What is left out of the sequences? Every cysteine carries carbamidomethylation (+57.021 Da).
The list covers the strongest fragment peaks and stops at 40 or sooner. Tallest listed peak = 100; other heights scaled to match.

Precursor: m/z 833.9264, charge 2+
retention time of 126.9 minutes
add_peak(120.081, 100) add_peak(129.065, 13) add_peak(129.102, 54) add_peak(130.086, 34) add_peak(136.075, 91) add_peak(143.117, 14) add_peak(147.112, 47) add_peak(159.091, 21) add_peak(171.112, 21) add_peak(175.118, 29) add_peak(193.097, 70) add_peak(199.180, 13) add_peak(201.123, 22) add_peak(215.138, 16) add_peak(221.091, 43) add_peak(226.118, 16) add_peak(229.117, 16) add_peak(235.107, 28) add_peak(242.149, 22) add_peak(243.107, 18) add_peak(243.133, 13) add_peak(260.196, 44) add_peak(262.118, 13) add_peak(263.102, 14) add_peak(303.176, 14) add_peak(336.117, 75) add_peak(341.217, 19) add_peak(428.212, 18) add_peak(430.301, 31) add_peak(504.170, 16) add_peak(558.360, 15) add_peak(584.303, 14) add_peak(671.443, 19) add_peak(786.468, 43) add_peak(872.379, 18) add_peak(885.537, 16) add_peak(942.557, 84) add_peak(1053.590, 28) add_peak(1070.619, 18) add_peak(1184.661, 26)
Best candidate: GYDFNQGVDLQAVLK [almost certain, 99%]
Modifications: none | Chemical formula: C75H115N19O24 | Error: +1.2 ppm | Matched intensity: 83% | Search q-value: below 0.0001 | Species: Sparus aurata | Residues the ladder does not order: G1-Y2, A12-V13
Fragment assignments: 147.112 y_1 +K, 260.196 y_2 +L, 430.301 y_4 +AV, 558.360 y_5 +Q, 671.443 y_6 +L, 786.468 y_7 +D, 885.537 y_8 +V, 942.557 y_9 +G, 1070.619 y_10 +Q, 1184.661 y_11 +N, 221.091 b_2 +GY, 336.117 b_3 +D, 129.102 y_1-H2O, 130.086 y_1-NH3, 1053.590 y_10-NH3, 193.097 a_2, 143.117 internal-AV-CO, 171.112 internal-AV, 201.123 internal-DL-CO, 229.117 internal-DL, 235.107 internal-DF-CO, 242.149 internal-LQ, 243.107 internal-NQ, 262.118 internal-FN, 263.102 internal-DF, 428.212 internal-DLQA, 120.081 immonium F, 136.075 immonium Y

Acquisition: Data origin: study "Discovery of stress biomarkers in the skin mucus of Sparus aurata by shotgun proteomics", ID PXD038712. In terms of species, the sample is from Sparus aurata. The sample: material: skin mucus; treatment: hypoxia. Digestion: trypsin. The measurements were made on Q Exactive.